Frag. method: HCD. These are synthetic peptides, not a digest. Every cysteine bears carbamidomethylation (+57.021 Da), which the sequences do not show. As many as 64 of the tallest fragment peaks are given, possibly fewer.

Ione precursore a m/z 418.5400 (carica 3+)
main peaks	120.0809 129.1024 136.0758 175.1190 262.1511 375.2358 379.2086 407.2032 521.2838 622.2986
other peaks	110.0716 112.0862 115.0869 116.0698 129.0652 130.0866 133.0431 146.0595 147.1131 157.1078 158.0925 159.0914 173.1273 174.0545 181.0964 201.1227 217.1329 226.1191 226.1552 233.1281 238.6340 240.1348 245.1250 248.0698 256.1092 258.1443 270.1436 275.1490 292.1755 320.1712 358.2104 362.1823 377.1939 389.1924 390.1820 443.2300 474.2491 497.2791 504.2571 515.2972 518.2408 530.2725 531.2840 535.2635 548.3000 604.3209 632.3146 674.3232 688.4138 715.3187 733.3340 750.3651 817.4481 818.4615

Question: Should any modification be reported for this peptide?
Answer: No, none.

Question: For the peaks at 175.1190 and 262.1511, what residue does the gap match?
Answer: The residue mass of serine (S) is 87.0320, which matches the gap of 87.0321.

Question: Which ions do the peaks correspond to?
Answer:
175.12: y1 +R
262.15: y2 +S
375.24: y3 +L
535.26: y4 +C
622.30: y5 +S
320.17: b2 +RY
407.20: b3 +S
504.26: b4 +P
632.31: b5 +Q
157.11: y1-H2O
158.09: y1-NH3
245.13: y2-NH3
358.21: y3-NH3
518.24: y4-NH3
733.33: y6-NH3
389.19: b3-H2O
390.18: b3-NH3
292.18: a2
379.21: a3
604.32: a5
173.13: internal-LS-CO
201.12: internal-LS
226.12: internal-PQ
248.07: internal-SC
112.09: imm(R-NH3)
133.04: imm(C(cam))
136.08: imm(Y)

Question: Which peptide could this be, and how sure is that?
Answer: RYSPQSCLSR (0.99)

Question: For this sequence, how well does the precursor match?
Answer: Calculated m/z: 418.5400; error: -0.1 ppm.

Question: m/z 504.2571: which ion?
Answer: The peak at m/z 504.2571 comes from b4, that is, the first 4 residues (RYSP), charge 1+.

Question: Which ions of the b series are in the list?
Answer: b2, b3, b4 and b5.

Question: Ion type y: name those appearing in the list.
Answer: y1, y2, y3, y4 and y5.